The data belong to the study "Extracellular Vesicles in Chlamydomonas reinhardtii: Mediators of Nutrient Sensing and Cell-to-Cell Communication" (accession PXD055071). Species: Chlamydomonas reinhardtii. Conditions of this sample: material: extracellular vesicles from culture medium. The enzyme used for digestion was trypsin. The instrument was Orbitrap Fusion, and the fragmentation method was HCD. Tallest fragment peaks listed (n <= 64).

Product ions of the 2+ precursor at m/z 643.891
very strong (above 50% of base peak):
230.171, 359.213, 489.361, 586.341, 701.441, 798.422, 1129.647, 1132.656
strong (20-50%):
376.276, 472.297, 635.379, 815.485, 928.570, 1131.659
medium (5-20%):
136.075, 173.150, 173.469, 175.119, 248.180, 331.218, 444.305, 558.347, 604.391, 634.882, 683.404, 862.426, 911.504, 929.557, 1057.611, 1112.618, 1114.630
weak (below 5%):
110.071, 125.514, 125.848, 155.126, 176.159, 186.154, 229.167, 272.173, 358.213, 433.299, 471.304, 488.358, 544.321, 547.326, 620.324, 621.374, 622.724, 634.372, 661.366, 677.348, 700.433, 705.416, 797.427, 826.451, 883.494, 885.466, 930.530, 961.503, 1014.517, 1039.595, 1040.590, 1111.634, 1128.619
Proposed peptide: (+229.16)-ELNPDIK(+229.16)
Conf.: firm, 99%
Mods: a TMT 6/10/11-plex tag on the N-terminus and a TMT 6/10/11-plex tag on K7
Molecular formula: C52[13C]8H101N11[15N]2O17
Calculated mass: 1285.7647 Da
Explained intensity: 63%
Bond coverage: 6 of 6
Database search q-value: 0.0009
Source protein: amidophosphoribosyltransferase (CHLRE_05g234638v5, A0A2K3DSL4)
Precursor neutral mass: 1285.767 Da
Fragment assignments:
701.441 → y(4)
798.422 → b(5)
489.361 → y(2)
586.341 → b(3)
230.171 → tag ion
359.213 → b(1)
376.276 → y(1)
635.379 → p-NH3 2+
472.297 → b(2)
815.485 → y(5)
928.570 → y(6)
911.504 → b(6)
331.218 → a(1)
634.882 → p-H2O 2+
558.347 → a(3)
444.305 → a(2)
604.391 → y(3)